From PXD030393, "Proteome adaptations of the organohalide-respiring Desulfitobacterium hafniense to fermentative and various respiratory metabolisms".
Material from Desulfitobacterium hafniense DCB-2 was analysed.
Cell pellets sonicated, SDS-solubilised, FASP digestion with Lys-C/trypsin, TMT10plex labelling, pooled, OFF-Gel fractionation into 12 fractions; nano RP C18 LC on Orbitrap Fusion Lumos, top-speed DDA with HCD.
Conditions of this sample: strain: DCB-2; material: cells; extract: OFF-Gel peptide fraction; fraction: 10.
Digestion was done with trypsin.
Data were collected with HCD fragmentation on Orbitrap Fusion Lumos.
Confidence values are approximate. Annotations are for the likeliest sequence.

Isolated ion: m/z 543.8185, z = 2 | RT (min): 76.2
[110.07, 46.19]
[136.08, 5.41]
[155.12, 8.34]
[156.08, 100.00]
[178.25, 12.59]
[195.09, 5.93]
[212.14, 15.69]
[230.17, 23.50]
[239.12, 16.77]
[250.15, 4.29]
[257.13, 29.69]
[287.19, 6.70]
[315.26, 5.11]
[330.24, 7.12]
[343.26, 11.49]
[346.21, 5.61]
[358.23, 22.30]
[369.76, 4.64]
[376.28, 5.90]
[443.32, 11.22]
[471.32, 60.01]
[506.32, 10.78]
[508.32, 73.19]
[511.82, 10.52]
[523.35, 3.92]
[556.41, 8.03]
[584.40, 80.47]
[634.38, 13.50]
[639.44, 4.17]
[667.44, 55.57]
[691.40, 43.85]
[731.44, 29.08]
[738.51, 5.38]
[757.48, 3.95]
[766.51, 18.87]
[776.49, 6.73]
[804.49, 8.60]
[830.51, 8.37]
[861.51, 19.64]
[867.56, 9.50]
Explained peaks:
156.08: y1 +H
257.13: y2 +T
287.19: b1 +[+229.1629]-G
358.23: b2 +A
471.32: b3 +L
584.40: b4 +L
731.44: b5 +M[+15.9949]
830.51: b6 +V
239.12: y2-H2O
667.44: b5-CH4SO
766.51: b6-CH4SO
867.56: b7-CH4SO
330.24: a2
443.32: a3
556.41: a4
511.82: prec-CH4SO^2
110.07: H immonium
230.17: intact tag
Top hit: [+229.1629]-GALLM[+15.9949]VTH
Confidence: confident, 99%
Not ruled out: none found
Bonds covered: 7 of 7
Protein: ABC transporter related (Dhaf_3220, B8G1I7)
Species: Desulfitobacterium hafniense
Specificity: one end was not made by the enzyme
Order not shown by the fragments: none